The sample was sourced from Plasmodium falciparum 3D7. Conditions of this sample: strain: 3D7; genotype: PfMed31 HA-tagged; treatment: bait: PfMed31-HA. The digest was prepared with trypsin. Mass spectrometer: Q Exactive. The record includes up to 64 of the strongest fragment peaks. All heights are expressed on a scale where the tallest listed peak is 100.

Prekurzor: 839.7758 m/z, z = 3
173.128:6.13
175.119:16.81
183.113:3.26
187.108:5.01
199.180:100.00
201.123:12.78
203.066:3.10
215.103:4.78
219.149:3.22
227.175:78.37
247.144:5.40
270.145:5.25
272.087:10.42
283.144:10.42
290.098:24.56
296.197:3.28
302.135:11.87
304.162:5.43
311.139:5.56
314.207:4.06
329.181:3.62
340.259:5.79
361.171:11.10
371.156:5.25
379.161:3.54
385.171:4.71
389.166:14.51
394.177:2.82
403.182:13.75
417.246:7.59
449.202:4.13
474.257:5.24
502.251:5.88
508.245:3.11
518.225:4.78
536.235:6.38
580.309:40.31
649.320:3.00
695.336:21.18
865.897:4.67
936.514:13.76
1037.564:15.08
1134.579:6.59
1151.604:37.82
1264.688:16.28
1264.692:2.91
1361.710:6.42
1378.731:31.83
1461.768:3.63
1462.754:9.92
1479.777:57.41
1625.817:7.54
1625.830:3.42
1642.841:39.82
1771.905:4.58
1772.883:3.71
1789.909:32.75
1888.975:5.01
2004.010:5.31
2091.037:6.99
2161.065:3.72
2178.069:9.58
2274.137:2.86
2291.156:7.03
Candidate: LLLSSDVFYTNLNTLKDYLER
Estimated probability: 99%
PTMs: none | Monoisotopic mass: 2516.3163 Da | Mass error: -4.2 ppm | Intensity explained: 91% | Source protein: ATP-dependent RNA helicase DDX60, putative (PF3D7_0903400, Q8I3B4) | Location: 2503-2523 | Species: Plasmodium falciparum | Order taken from the database: L15-K16
Identified fragments:
173.128:6.13 = int(LS-CO)
175.119:16.81 = y1
183.113:3.26 = int(LS-H2O)
187.108:5.01 = int(DV-CO)
199.180:100.00 = a2
201.123:12.78 = int(LS)
203.066:3.10 = int(SD)
215.103:4.78 = int(DV)
219.149:3.22 = int(VF-CO)
227.175:78.37 = b2
247.144:5.40 = int(VF)
270.145:5.25 = none
272.087:10.42 = int(SSD-H2O)
283.144:10.42 = int(FY-CO)
290.098:24.56 = int(SSD)
296.197:3.28 = int(LLS-H2O)
302.135:11.87 = int(SDV)
304.162:5.43 = y2
311.139:5.56 = int(FY)
314.207:4.06 = int(LLS)
329.181:3.62 = int(TNL)
340.259:5.79 = b3
361.171:11.10 = none
371.156:5.25 = none
379.161:3.54 = int(YTN)
385.171:4.71 = none
389.166:14.51 = int(SSDV)
394.177:2.82 = none
403.182:13.75 = int(LSSD)
417.246:7.59 = y3
449.202:4.13 = int(SDVF)
474.257:5.24 = none
502.251:5.88 = none
508.245:3.11 = none
518.225:4.78 = none
536.235:6.38 = none
580.309:40.31 = y4
649.320:3.00 = none
695.336:21.18 = y5
865.897:4.67 = none
936.514:13.76 = y7
1037.564:15.08 = y8
1134.579:6.59 = y9-NH3
1151.604:37.82 = y9
1264.688:16.28 = y10
1264.692:2.91 = none
1361.710:6.42 = y11-NH3
1378.731:31.83 = y11
1461.768:3.63 = y12-H2O
1462.754:9.92 = b13-H2O
1479.777:57.41 = y12
1625.817:7.54 = y13-NH3
1625.830:3.42 = none
1642.841:39.82 = y13
1771.905:4.58 = y14-H2O
1772.883:3.71 = y14-NH3
1789.909:32.75 = y14
1888.975:5.01 = y15
2004.010:5.31 = y16
2091.037:6.99 = y17
2161.065:3.72 = none
2178.069:9.58 = y18
2274.137:2.86 = y19-NH3
2291.156:7.03 = y19